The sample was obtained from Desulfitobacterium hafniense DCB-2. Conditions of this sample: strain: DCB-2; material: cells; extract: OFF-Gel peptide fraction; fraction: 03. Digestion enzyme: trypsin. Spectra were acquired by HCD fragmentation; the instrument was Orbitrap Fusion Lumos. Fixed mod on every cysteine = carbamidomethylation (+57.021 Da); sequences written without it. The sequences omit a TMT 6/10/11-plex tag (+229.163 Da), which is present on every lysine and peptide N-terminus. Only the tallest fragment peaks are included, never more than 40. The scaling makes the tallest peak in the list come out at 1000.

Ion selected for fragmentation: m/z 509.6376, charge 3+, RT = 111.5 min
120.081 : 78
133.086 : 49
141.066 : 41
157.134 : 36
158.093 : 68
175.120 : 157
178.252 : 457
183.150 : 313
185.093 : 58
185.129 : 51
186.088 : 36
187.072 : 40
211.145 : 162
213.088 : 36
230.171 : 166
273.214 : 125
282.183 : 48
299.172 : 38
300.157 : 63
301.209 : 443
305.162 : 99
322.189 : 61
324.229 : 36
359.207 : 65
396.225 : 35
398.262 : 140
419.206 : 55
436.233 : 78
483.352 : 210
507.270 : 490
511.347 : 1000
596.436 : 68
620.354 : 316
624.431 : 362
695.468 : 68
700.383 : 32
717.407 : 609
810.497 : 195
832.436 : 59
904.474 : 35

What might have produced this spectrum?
{"APLLADPLANFR": 0.99}

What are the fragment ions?
mz,ion
120.081,Imm-F
157.134,int(LA-28)
158.093,y1-17
175.120,y1
183.150,int(PL-28)
185.093,int(DP-28)
185.129,int(LA)
186.088,int(AN)
187.072,int(AD)
211.145,int(PL)
213.088,int(DP)
230.171,tag ion
273.214,a1
282.183,int(PLA)
299.172,int(LAN)
300.157,int(LAD)
301.209,b1
305.162,y2-17
322.189,y2
324.229,int(PLL)
359.207,y6^2
396.225,int(PLAN)
398.262,b2
419.206,y3-17
436.233,y3
483.352,a3
507.270,y4
511.347,b3
596.436,a4
620.354,y5
624.431,b4
695.468,b5
700.383,y6-17
717.407,y6
810.497,b6
832.436,y7

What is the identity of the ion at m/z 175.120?
The signal at m/z 175.120 is annotated y1: the last residue (R), charge 1+.